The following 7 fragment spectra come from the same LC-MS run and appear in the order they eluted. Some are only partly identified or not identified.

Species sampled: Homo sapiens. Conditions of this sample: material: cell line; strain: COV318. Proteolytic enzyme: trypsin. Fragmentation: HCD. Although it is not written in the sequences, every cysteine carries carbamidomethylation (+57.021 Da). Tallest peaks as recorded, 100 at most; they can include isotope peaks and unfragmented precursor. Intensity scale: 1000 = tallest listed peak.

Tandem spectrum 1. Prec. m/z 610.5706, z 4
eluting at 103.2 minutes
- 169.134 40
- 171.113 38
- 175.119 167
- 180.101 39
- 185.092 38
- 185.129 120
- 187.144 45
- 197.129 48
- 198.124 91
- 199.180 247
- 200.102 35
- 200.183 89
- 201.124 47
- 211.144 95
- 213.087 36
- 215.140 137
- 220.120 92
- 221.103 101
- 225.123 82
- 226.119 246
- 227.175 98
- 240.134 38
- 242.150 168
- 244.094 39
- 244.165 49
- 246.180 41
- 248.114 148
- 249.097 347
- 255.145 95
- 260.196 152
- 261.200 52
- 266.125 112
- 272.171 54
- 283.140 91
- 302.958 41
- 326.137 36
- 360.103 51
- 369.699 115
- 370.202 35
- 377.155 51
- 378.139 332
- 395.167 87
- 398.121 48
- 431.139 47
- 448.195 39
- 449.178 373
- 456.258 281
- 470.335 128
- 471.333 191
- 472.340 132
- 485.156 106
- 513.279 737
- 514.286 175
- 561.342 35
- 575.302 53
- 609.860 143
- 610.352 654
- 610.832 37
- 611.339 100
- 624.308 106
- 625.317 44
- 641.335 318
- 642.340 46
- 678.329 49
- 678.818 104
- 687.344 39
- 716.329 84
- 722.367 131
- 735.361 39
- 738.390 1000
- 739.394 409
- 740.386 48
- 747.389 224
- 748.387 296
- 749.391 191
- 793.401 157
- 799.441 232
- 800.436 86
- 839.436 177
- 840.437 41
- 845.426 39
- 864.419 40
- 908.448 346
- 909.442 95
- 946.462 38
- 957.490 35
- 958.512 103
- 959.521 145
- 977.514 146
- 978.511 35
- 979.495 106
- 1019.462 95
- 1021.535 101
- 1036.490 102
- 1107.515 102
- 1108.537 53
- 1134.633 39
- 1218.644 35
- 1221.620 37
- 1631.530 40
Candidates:
1. QHEAPSNRPLNELLTPQGPSPR at M+1 (90%)
Share of listed intensity explained: 53%; Backbone bonds with an ion: 9 of 21; Protein: Serine/threonine-protein kinase A-Raf (ARAF, P10398); Residues: 167-188; Measured neutral mass: 2438.253 Da (M+1 peak)
Assigned peaks:
  175.119 y1
  272.171 y2
  456.258 y4
  513.279 y5
  641.335 y6
  738.390 y7
  369.699 y7 2+
  839.436 y8
  266.125 b2
  395.167 b3
  255.145 y2-NH3
  220.120 y4-NH3 2+
  624.308 y6-NH3
  248.114 b2-H2O
  249.097 b2-NH3
  377.155 b3-H2O
  378.139 b3-NH3
  448.195 b4-H2O
  449.178 b4-NH3
  678.329 b12-H2O 2+
  678.818 b12-NH3 2+
  735.361 b13-NH3 2+
  185.092 internal-PS
  187.144 internal-LT-CO
  197.129 internal-LT-H2O
  198.124 internal-PQ-CO
  199.180 internal-LL-CO
  211.144 internal-PL
  215.140 internal-LT
  226.119 internal-PQ
  227.175 internal-LL
  244.094 internal-NE
  283.140 internal-PQG
  200.183 internal-LL-CO isotope
  370.202 y7 2+ isotope
  514.286 y5 isotope
  625.317 y6-NH3 isotope
  642.340 y6 isotope
  739.394 y7 isotope
  840.437 y8 isotope

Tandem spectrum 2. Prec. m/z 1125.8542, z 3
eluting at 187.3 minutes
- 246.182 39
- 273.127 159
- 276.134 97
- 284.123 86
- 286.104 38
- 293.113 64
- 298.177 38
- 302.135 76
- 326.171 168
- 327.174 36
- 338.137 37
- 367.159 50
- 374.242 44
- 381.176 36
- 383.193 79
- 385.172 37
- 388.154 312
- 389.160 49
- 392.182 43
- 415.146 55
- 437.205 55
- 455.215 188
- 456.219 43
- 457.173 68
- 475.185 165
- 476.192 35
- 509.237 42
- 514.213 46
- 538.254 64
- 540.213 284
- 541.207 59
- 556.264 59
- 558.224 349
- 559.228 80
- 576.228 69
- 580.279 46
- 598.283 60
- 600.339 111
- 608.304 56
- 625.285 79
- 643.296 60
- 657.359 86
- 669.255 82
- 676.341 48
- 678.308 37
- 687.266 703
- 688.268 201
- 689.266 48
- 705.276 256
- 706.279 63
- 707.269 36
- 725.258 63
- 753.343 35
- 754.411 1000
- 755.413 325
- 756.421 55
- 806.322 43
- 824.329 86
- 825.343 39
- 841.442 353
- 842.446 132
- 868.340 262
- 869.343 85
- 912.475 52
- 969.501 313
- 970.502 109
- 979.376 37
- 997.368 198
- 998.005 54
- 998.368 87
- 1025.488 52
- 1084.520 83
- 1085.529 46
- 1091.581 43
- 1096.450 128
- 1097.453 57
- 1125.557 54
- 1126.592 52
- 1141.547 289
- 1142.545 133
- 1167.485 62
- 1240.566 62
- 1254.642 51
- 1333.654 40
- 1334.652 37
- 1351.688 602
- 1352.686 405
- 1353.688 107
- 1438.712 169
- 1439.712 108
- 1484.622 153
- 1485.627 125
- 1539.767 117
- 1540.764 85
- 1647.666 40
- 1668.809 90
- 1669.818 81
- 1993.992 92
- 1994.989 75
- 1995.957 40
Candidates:
1. [+42.0106]-MVDSTEYEVASQPEVETSPLGDGASPGPEQVK (99%)
Precursor error: +1.8 ppm; Share of listed intensity explained: 79%; Backbone bonds with an ion: 24 of 31; Protein: Y+L amino acid transporter 1 (SLC7A7, Q9UM01); Residues: 1-32; Measured neutral mass: 3374.541 Da
Assigned peaks:
  246.182 y2
  374.242 y3
  600.339 y5
  657.359 y6
  754.411 y7
  841.442 y8
  912.475 y9
  969.501 y10
  1084.520 y11
  1141.547 y12
  1254.642 y13
  1351.688 y14
  676.341 y14 2+
  1438.712 y15
  1539.767 y16
  1668.809 y17
  1993.992 y20
  273.127 b2
  388.154 b3
  475.185 b4
  576.228 b5
  705.276 b6
  868.340 b7
  1096.450 b9
  1167.485 b10
  457.173 b4-H2O
  558.224 b5-H2O
  687.266 b6-H2O
  979.376 b8-H2O
  284.123 internal-GPE
  293.113 internal-EY
  298.177 internal-SPL
  302.135 internal-VDS
  326.171 internal-PEV
  381.176 internal-PGPE
  383.193 internal-PLGD
  392.182 internal-YEV
  455.215 internal-PEVE
  509.237 internal-PGPEQ
  556.264 internal-PEVET
  608.304 internal-PGPEQV
  643.296 internal-PEVETS
  327.174 internal-PEV isotope
  389.160 b3 isotope
  456.219 internal-PEVE isotope
  476.192 b4 isotope
  559.228 b5-H2O isotope
  688.268 b6-H2O isotope
  689.266 b6-H2O 2nd isotope
  706.279 b6 isotope
  755.413 y7 isotope
  756.421 y7 2nd isotope
  842.446 y8 isotope
  869.343 b7 isotope
  970.502 y10 isotope
  1085.529 y11 isotope
  1097.453 b9 isotope
  1142.545 y12 isotope
  1352.686 y14 isotope
  1353.688 y14 2nd isotope
  1439.712 y15 isotope
  1540.764 y16 isotope
  1669.818 y17 isotope
  1994.989 y20 isotope

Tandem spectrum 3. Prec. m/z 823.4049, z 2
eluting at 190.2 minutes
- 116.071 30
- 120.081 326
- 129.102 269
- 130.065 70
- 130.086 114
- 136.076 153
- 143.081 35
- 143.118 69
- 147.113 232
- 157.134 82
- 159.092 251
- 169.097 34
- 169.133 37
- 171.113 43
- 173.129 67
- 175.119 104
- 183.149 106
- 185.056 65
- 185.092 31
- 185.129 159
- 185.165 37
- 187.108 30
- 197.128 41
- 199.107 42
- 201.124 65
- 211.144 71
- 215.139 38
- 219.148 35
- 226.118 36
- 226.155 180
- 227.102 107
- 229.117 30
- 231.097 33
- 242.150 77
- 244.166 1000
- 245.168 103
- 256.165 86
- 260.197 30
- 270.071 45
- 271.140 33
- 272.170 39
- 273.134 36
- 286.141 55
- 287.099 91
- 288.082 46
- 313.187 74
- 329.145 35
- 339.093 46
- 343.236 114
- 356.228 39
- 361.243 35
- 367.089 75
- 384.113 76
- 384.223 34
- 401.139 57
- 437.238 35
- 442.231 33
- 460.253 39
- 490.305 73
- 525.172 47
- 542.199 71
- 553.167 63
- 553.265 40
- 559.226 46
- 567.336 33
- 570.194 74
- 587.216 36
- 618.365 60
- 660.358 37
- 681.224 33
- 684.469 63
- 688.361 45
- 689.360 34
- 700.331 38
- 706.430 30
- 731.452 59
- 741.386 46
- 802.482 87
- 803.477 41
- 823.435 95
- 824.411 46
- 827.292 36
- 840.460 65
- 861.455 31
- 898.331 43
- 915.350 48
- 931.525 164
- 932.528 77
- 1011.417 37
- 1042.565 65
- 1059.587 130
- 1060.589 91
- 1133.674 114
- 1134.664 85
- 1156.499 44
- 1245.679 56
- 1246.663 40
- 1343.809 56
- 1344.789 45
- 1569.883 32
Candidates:
1. NN[+0.9840]GNWQEALQFVPK (98%)
Precursor error: +3.4 ppm; Share of listed intensity explained: 60%; Backbone bonds with an ion: 11 of 13; Protein: tRNA methyltransferase 10 homolog C (TRMT10C, Q7L0Y3); Residues: 365-378; Measured neutral mass: 1644.795 Da
Assigned peaks:
  147.113 y1
  244.166 y2
  343.236 y3
  490.305 y4
  618.365 y5
  731.452 y6
  802.482 y7
  931.525 y8
  1059.587 y9
  1245.679 y10
  287.099 b3
  401.139 b4
  587.216 b5
  915.350 b8
  1156.499 b10
  129.102 y1-H2O
  130.086 y1-NH3
  226.155 y2-H2O
  1042.565 y9-NH3
  270.071 b3-NH3
  384.113 b4-NH3
  570.194 b5-NH3
  827.292 b7-NH3
  898.331 b8-NH3
  1011.417 b9-NH3
  559.226 a5
  157.134 internal-AL-CO
  169.133 internal-VP-CO
  185.129 internal-AL
  197.128 internal-VP
  242.150 internal-LQ
  313.187 internal-ALQ
  329.145 internal-QEA
  442.231 internal-QEAL
  460.253 internal-ALQF
  120.081 immonium F
  159.092 immonium W
  245.168 y2 isotope
  932.528 y8 isotope
  1060.589 y9 isotope

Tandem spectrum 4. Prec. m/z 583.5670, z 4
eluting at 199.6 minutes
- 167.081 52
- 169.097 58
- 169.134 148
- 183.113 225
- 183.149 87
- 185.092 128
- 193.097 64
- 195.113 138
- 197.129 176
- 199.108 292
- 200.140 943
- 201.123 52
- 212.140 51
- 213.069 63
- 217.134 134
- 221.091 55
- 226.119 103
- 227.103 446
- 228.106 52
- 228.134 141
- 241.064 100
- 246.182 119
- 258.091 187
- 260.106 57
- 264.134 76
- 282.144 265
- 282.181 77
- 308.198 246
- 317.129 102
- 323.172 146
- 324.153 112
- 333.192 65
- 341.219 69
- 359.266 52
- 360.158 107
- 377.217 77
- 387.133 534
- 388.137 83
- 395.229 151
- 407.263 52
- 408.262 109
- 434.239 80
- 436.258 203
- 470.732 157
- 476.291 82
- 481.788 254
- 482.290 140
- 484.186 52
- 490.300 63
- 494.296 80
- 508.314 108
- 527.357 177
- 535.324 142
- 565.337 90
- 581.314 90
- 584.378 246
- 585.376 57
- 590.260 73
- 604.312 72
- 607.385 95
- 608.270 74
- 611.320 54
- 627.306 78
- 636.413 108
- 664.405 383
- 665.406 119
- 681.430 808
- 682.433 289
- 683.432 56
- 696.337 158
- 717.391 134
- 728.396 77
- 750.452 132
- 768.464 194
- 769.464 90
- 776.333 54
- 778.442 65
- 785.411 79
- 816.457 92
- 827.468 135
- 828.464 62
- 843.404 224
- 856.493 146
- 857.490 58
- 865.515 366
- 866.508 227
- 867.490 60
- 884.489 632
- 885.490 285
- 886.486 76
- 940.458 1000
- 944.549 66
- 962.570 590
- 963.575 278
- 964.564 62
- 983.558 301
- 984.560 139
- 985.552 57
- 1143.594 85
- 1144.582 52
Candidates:
1. VPPLSLGYGVCPEPPSPGPALVK (99%)
Precursor error: +1.9 ppm; Share of listed intensity explained: 56%; Backbone bonds with an ion: 16 of 22; Protein: Killer cell lectin-like receptor subfamily G member 2 (KLRG2, A4D1S0); Residues: 80-102; Measured neutral mass: 2330.239 Da
Assigned peaks:
  246.182 y2
  359.266 y3
  527.357 y5
  681.430 y7
  341.219 y7 2+
  768.464 y8
  865.515 y9
  962.570 y10
  481.788 y10 2+
  197.129 b2
  407.263 b4
  494.296 b5
  607.385 b6
  664.405 b7
  827.468 b8
  884.489 b9
  983.558 b10
  1143.594 b11
  750.452 y8-H2O
  476.291 b5-H2O
  169.134 a2
  636.413 a7
  856.493 a9
  226.119 internal-GPA
  264.134 internal-PPS-H2O
  282.144 internal-PPS
  282.181 internal-PAL
  308.198 internal-PPL
  317.129 internal-GVC
  323.172 internal-PGPA
  324.153 internal-PEP
  387.133 internal-CPE
  395.229 internal-PPLS
  436.258 internal-PGPAL
  484.186 internal-CPEP
  508.314 internal-PPLSL
  535.324 internal-PGPALV
  565.337 internal-PPLSLG
  388.137 internal-CPE isotope
  482.290 y10 2+ isotope
  665.406 b7 isotope
  682.433 y7 isotope
  683.432 y7 2nd isotope
  769.464 y8 isotope
  828.464 b8 isotope
  857.490 a9 isotope
  885.490 b9 isotope
  886.486 b9 2nd isotope
  963.575 y10 isotope
  984.560 b10 isotope

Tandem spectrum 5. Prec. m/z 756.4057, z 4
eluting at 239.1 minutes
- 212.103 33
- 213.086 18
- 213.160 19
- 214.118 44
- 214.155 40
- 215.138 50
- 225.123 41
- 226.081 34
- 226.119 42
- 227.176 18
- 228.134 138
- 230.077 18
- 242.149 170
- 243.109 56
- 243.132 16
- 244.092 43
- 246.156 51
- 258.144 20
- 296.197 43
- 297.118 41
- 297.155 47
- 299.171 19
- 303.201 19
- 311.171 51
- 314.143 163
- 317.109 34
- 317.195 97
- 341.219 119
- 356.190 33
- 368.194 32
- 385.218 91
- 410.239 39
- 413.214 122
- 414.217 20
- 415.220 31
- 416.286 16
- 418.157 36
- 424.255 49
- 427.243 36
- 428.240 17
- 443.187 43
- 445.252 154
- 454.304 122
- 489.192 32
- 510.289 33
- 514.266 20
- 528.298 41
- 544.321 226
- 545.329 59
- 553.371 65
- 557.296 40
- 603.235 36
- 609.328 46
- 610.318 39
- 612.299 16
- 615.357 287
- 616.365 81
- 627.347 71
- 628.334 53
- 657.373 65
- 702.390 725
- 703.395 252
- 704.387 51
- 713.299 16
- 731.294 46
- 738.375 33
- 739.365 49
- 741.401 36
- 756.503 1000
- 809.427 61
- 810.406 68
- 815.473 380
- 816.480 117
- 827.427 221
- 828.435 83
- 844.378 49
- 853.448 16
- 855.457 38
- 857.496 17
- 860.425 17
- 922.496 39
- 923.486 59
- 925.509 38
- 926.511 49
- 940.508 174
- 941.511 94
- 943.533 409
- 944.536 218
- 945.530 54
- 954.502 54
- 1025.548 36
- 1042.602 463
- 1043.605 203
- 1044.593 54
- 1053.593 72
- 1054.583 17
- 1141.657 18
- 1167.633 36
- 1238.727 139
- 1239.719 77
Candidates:
1. AQNVTLEAILQNATSDNPVVQLSAVQAAR at M+1 (80%)
Measured neutral mass: 3021.594 Da (M+1 peak)
Assigned peaks:
  246.156 y2
  317.195 y3
  445.252 y4
  544.321 y5
  615.357 y6
  702.390 y7
  815.473 y8
  943.533 y9
  1042.602 y10
  1238.727 y12
  314.143 b3
  413.214 b4
  514.266 b5
  627.347 b6
  827.427 b8
  940.508 b9
  1053.593 b10
  427.243 y4-H2O
  926.511 y9-NH3
  297.118 b3-NH3
  610.318 b6-NH3
  738.375 b7-H2O
  739.365 b7-NH3
  810.406 b8-NH3
  922.496 b9-H2O
  923.486 b9-NH3
  385.218 a4
  212.103 internal-NP
  214.118 internal-NV
  214.155 internal-LQ-CO
  215.138 internal-TL
  225.123 internal-LE-H2O
  227.176 internal-IL
  228.134 internal-VQ
  230.077 internal-DN
  242.149 internal-LQ
  243.109 internal-QN
  243.132 internal-LE
  258.144 internal-SAV
  296.197 internal-PVV
  299.171 internal-AVQ
  311.171 internal-NPV
  317.109 internal-SDN
  341.219 internal-VQL
  356.190 internal-LQN
  410.239 internal-NPVV
  415.220 internal-TLEA
  418.157 internal-TSDN
  424.255 internal-PVVQ
  414.217 b4 isotope
  545.329 y5 isotope
  616.365 y6 isotope
  703.395 y7 isotope
  816.480 y8 isotope
  828.435 b8 isotope
  941.511 b9 isotope
  944.536 y9 isotope
  1043.605 y10 isotope
  1239.719 y12 isotope

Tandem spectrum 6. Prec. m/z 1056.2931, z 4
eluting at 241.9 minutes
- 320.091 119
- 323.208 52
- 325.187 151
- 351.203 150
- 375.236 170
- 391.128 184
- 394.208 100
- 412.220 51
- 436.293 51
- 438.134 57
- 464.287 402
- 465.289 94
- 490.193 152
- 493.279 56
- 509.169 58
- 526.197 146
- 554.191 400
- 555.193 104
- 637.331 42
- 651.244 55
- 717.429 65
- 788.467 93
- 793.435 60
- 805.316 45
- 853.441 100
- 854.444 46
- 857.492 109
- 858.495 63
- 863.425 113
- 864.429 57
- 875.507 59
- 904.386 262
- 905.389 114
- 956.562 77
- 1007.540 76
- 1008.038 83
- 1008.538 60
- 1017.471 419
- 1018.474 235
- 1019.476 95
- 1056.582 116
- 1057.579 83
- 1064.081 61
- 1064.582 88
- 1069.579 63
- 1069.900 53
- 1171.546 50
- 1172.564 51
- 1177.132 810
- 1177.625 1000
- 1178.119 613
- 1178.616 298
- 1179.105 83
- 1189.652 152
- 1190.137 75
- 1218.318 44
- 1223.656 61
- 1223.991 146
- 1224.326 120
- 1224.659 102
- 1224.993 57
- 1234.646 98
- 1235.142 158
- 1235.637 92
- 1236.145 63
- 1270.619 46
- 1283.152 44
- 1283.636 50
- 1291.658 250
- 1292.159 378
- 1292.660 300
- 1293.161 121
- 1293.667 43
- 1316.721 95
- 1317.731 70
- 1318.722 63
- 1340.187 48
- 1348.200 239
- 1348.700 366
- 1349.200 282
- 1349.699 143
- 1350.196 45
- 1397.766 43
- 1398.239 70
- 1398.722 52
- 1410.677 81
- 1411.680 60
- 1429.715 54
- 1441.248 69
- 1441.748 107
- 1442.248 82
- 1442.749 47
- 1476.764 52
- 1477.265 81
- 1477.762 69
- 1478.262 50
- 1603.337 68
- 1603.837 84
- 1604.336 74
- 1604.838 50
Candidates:
1. M[+15.9949]GDAYPPGVLPGVASVLNDPELSEVIRPTPTGIPEFDLSR (99%)
Precursor error: +3.1 ppm; Share of listed intensity explained: 81%; Backbone bonds with an ion: 19 of 39; Protein: B-cell CLL/lymphoma 9-like protein (BCL9L, Q86UU0); Residues: 1289-1328; Measured neutral mass: 4221.143 Da
Assigned peaks:
  375.236 y3
  637.331 y5
  863.425 y7
  1007.540 y18 2+
  1064.081 y19 2+
  1177.132 y21 2+
  1234.646 y22 2+
  1291.658 y23 2+
  1348.200 y24 2+
  1441.248 y26 2+
  1476.764 y27 2+
  1603.337 y30 2+
  1223.656 y35 3+
  320.091 b3
  391.128 b4
  554.191 b5
  651.244 b6
  805.316 b8
  904.386 b9
  1017.471 b10
  1171.546 b12
  1270.619 b13
  1283.152 y23-NH3 2+
  490.193 b5-CH4SO
  1410.677 b15-H2O
  526.197 a5
  325.187 internal-PGVA
  351.203 internal-PPGV
  412.220 internal-PGVAS
  464.287 internal-PPGVL
  465.289 internal-PPGVL isotope
  555.193 b5 isotope
  864.429 y7 isotope
  905.389 b9 isotope
  1008.038 y18 2+ isotope
  1008.538 y18 2+ 2nd isotope
  1018.474 b10 isotope
  1019.476 b10 2nd isotope
  1064.582 y19 2+ isotope
  1177.625 y21 2+ isotope
  1178.119 y21 2+ 2nd isotope
  1178.616 y21 2+ 3rd isotope
  1223.991 y35 3+ isotope
  1224.326 y35 3+ 2nd isotope
  1224.659 y35 3+ 3rd isotope
  1235.142 y22 2+ isotope
  1235.637 y22 2+ 2nd isotope
  1236.145 y22 2+ 3rd isotope
  1292.159 y23 2+ isotope
  1292.660 y23 2+ 2nd isotope
  1293.161 y23 2+ 3rd isotope
  1348.700 y24 2+ isotope
  1349.200 y24 2+ 2nd isotope
  1349.699 y24 2+ 3rd isotope
  1411.680 b15-H2O isotope
  1441.748 y26 2+ isotope
  1442.248 y26 2+ 2nd isotope
  1442.749 y26 2+ 3rd isotope
  1477.265 y27 2+ isotope
  1477.762 y27 2+ 2nd isotope
  1478.262 y27 2+ 3rd isotope
  1603.837 y30 2+ isotope
  1604.336 y30 2+ 2nd isotope
  1604.838 y30 2+ 3rd isotope

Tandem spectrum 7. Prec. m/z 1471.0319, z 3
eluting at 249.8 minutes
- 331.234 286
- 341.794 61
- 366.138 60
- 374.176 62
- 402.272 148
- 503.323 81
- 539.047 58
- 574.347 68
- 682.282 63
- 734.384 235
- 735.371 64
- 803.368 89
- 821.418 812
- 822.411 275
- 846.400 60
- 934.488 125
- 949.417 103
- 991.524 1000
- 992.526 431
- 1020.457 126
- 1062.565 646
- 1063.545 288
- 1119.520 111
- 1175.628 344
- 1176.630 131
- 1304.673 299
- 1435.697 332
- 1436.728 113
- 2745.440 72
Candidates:
1. YLSQEEAQAVDQELFNEYQFSVDQLMELAGLSCATAIAK at M+1 (35%)
2. YLSQEEAQAVDQELFN[+0.9840]EYQFSVDQLMELAGLSCATAIAK (20%)
3. YLSQEEAQAVDQ[+0.9840]ELFNEYQFSVDQLMELAGLSCATAIAK (15%)
4. YLSQEEAQAVDQELFNEYQFSVDQ[+0.9840]LMELAGLSCATAIAK (10%)
Measured neutral mass: 4410.074 Da (M+1 peak)
Assigned peaks for the first candidate:
  331.234 y3
  402.272 y4
  503.323 y5
  574.347 y6
  734.384 y7
  821.418 y8
  934.488 y9
  991.524 y10
  1062.565 y11
  1175.628 y12
  1304.673 y13
  1435.697 y14
  949.417 b8
  1020.457 b9
  1119.520 b10
  803.368 b7-H2O
  992.526 y10 isotope
  1176.630 y12 isotope